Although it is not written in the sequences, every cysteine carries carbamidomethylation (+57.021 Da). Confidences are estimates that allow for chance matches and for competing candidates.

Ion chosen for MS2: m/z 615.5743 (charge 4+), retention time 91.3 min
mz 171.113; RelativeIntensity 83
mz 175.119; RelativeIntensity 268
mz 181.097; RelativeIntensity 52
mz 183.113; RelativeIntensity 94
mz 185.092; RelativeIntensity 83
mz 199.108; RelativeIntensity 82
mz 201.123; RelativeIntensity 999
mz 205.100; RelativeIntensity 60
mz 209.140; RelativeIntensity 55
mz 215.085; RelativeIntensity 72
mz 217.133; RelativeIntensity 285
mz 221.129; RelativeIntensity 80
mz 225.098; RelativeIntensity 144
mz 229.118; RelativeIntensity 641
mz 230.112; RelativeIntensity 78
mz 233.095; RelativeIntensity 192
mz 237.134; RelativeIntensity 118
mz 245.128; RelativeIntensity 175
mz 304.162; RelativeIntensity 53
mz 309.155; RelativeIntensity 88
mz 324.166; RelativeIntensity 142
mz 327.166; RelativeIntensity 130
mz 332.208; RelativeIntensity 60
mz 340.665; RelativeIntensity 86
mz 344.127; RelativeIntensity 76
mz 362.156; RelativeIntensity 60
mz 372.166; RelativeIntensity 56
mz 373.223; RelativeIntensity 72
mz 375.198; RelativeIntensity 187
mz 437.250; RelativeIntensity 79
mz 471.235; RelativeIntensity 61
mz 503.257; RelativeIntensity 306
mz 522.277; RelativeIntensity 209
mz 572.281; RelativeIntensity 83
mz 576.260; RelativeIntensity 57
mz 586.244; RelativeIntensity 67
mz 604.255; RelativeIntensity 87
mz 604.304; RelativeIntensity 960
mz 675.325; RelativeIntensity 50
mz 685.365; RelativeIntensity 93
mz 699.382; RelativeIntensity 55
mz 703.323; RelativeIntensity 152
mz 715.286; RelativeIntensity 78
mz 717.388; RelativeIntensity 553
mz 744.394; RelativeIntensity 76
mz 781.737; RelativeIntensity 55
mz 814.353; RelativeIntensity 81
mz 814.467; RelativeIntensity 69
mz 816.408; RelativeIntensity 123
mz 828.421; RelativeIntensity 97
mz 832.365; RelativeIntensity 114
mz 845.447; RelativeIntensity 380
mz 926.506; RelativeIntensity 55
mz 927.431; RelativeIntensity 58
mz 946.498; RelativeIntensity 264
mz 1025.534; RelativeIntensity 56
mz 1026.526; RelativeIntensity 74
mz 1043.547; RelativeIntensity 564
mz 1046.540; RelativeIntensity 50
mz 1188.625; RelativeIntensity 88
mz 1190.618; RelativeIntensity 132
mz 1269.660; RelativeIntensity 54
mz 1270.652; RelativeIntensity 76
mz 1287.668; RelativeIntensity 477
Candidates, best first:
- VEMTFSHVLKPFPTQITQAER (prob. 99%)
Mods: none
Precursor error: +0.1 ppm
Matched intensity: 84%
Backbone bonds with an ion: 14 of 20
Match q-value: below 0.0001
Taxon: Dicentrarchus labrax
Stretches of unproven order: V1-E2, M3-F5, S6-H7, V8-K10
Peak assignments:
171.113,internal PT-28
175.119,y1
181.097,internal PT-18
199.108,internal PT
201.123,a2
205.100,internal MT-28
209.140,internal HV-28
215.085,internal MT-18
217.133,internal PF-28
225.098,internal SH
229.118,b2
230.112,internal TQ
233.095,internal MT
237.134,internal HV
245.128,internal PF
304.162,y2
309.155,internal PTQ-18
324.166,internal SHV
327.166,internal PTQ
372.166,internal FSH
373.223,internal KPF
375.198,y3
437.250,internal SHVL
471.235,internal FSHV
503.257,y4
522.277,y9(2+)
604.304,y5
699.382,y6-18
717.388,y6
744.394,y19(3+)
814.353,b7-18
814.467,y14(2+)
828.421,y7-17
832.365,b7
845.447,y7
926.506,y16(2+)
946.498,y8
1025.534,y9-18
1043.547,y9
1190.618,y10
1269.660,b11
1270.652,y11-17
1287.668,y11

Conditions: Species: Dicentrarchus labrax. Sample conditions: material: liver; time: 85 days of feeding. The protease used was trypsin. Note that the instrument was Q Exactive.